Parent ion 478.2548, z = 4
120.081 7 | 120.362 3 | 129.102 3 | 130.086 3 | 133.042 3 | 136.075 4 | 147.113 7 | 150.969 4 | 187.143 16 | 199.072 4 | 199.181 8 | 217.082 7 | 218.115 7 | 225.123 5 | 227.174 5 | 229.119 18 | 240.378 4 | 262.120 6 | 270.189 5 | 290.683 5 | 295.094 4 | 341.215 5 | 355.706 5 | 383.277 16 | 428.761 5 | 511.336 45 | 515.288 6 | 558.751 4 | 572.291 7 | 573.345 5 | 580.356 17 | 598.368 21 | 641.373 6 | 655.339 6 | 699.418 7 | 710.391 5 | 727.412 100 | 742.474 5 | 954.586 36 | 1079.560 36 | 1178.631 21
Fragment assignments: 147.113 = y1, 515.288 = y4, 1079.560 = y9, 1178.631 = y10, 655.339 = y11++, 227.174 = b2, 341.215 = b3, 129.102 = y1-H2O, 130.086 = y1-NH3, 199.181 = a2
What it could be:
1. LLNLM(+15.99)MVGLQHEPDRK: about even
2. LINLM(+15.99)MVGLQHEPDRK: about even
These differ only by I and L, which have the same mass.
Neutral mass: 1908.990 Da

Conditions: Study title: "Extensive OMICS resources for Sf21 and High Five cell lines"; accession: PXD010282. Organisms in this study: Spodoptera frugiperda and Trichoplusia ni. Sample details: strain: High Five; material: cells; extract: tryptic peptides, high pH reversed-phase prefractionated; method: MaxQuant Andromeda peak list, HCD FTMS. Cleavage enzyme: trypsin. Charge deconvolution was applied to those fragments whose charge was readable.